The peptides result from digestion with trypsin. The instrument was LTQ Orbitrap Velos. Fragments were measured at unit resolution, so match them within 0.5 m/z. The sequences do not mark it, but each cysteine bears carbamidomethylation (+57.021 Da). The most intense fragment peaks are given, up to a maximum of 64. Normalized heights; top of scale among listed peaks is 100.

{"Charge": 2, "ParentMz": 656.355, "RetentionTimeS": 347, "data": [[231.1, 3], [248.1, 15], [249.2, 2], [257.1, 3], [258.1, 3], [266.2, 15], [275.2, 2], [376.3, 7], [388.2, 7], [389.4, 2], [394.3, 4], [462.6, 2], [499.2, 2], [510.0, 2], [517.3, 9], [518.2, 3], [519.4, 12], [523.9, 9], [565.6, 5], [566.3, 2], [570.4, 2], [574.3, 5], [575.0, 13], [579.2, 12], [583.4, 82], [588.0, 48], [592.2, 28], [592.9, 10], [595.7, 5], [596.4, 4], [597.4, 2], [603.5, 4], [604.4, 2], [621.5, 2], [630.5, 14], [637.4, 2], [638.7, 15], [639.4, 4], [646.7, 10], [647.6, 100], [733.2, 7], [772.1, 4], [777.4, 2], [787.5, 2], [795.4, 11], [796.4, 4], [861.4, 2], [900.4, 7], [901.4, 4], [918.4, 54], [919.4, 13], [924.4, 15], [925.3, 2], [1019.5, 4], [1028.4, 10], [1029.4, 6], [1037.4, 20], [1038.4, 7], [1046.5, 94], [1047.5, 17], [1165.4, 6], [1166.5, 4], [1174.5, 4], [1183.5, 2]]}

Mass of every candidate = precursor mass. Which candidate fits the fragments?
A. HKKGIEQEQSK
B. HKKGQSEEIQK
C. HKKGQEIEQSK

Which one? B, HKKGQSEEIQK. Series b and y, matched ions: 10 for A, 21 for B and 13 for C.

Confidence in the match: 0.99
Peaks accounted for:
647.6 → precursor-H2O(2+)
1046.5 → y9
583.4 → b10(2+)
918.4 → y8
588.0 → y10(2+)
1037.4 → b9
1047.5 → y9+i
248.1 → b2-H2O
266.2 → b2
924.4 → b8
919.4 → y8+i
579.2 → b5
519.4 → b9(2+)
795.4 → b7
1028.4 → y9-H2O
517.3 → y4
523.9 → y9(2+)
1038.4 → b9+i
733.2 → y6
900.4 → y8-H2O
388.2 → y3
376.3 → b3-H2O
1165.4 → b10
1029.4 → y9-H2O+i
1166.5 → b10+i
1019.5 → b9-H2O
1174.5 → y10
394.3 → b3
796.4 → b7+i
258.1 → y2-NH3
257.1 → y2-H2O
518.2 → y4+i
275.2 → y2
925.3 → b8+i
777.4 → b7-H2O
389.4 → y3+i